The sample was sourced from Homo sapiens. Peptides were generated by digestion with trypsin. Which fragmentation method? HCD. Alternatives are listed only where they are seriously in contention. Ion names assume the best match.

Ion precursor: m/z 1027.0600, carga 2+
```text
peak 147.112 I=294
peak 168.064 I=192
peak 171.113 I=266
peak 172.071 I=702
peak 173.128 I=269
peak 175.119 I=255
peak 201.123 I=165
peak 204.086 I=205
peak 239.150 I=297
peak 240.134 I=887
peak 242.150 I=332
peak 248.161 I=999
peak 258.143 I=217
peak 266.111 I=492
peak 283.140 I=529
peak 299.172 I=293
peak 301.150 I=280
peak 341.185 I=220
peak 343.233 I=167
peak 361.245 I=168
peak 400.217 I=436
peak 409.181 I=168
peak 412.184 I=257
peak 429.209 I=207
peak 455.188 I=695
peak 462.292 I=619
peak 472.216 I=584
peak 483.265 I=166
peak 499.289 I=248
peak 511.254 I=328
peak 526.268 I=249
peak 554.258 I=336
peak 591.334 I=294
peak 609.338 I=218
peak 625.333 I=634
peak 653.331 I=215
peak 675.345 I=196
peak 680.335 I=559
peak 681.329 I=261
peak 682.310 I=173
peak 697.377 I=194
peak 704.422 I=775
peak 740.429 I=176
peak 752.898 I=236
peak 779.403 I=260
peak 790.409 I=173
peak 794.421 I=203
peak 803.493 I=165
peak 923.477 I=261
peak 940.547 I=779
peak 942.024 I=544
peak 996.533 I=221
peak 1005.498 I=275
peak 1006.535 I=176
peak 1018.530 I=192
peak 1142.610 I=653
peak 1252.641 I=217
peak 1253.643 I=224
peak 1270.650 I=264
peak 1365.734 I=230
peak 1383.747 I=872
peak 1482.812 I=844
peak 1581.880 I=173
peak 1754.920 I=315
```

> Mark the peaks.
y1 +K (147.112), y2 +T (248.161), y3 +L (361.245), y4 +T (462.292), y5 +E (591.334), y6 +I (704.422), y7 +V (803.493), y8 +H (940.547), y10 +SD (1142.610), y11 +Q (1270.650), y12 +L (1383.747), y13 +V (1482.812), y14 +V (1581.880), b1 +[Carbamyl]-Q (172.071), b4 +KGD (472.216), b12^2 (675.345), y3-18 (343.233), y11-18 (1252.641), y11-17 (1253.643), y12-18 (1365.734), b2-17 (283.140), b4-17 (455.188), b5-17 (554.258), b6-17 (653.331), precursor-17^2 (1018.530), LQ internal (242.150), KGD internal (301.150), KGDV internal (400.217)

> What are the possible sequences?
* [Carbamyl]-QKGDVVLQSDHVIETLTK, 90%

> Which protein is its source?
Unconventional myosin-Ic (MYO1C, O00159), residues 988 to 1005.